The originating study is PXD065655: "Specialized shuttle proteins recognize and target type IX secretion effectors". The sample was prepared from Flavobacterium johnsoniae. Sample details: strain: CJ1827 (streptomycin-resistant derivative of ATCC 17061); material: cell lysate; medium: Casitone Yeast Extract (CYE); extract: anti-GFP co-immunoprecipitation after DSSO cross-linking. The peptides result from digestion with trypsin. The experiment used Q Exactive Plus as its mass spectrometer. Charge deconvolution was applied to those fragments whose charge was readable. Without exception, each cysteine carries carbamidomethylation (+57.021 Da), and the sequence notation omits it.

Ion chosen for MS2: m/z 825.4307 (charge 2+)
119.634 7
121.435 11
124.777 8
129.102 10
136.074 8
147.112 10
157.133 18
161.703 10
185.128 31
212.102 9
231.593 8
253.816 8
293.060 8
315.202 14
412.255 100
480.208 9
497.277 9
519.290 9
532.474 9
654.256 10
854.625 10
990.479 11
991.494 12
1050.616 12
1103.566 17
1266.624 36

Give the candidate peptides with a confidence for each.
ALAQYLDNTFTPPAK
Est. probability: 0.99

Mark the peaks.
129.102 → y1-H2O
136.074 → immonium Y
147.112 → y1
157.133 → a2
185.128 → b2
315.202 → y3
412.255 → y4
990.479 → b9
1103.566 → y10
1266.624 → y11

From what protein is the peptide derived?
Hypothetical lipoprotein (Fjoh_3180, A5FF18), residues 307 to 321.

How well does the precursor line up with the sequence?
The error is +0.5 ppm, given a calculated m/z of 825.4303.

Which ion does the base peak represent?
m/z 412.255: y4, the last 4 residues (PPAK), charge 1+.